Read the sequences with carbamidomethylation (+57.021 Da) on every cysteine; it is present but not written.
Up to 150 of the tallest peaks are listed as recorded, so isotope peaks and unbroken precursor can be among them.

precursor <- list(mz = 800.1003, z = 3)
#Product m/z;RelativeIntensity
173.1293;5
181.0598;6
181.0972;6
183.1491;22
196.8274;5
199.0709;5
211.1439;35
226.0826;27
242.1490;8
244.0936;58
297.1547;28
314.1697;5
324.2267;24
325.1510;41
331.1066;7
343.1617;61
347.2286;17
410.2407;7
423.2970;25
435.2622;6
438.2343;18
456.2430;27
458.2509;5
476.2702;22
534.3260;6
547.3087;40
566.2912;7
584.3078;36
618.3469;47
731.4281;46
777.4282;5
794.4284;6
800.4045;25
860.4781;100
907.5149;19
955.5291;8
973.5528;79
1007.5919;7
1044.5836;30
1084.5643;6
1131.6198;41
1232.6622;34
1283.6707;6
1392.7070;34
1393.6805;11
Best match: ENVLQPLLVCTSAIELAAETVK
Confidence: high
Modified residues: only the fixed ones
Formula: C105H180N26O35S
Precursor mass error: -1.4 ppm
Matched intensity: 87%
Bond coverage: 17 of 21
Taxon: Verticillium dahliae
Observed mass: 2397.279 Da
Annotated peaks: PL-CO internal (183.15) | PL internal (211.14) | b2-H2O (226.08) | LQ internal (242.15) | b2 (244.09) | AIE internal (314.17) | PLL internal (324.23) | b3-H2O (325.15) | b3 (343.16) | y3 (347.23) | PLLV internal (423.30) | b4-H2O (438.23) | b4 (456.24) | y4-H2O (458.25) | y4 (476.27) | y5 (547.31) | b5-H2O (566.29) | b5 (584.31) | y6 (618.35) | y7 (731.43) | b7-NH3 (777.43) | b7 (794.43) | y8 (860.48) | b8 (907.51) | y9-H2O (955.53) | y9 (973.55) | y10 (1044.58) | y11 (1131.62) | y12 (1232.66) | y13 (1392.71)

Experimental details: Species of origin: Verticillium dahliae JR2. Peptides were produced with trypsin as the protease. MS instrument: Q Exactive HF. Fragments with a clear isotope pattern were recalculated as singly charged ions.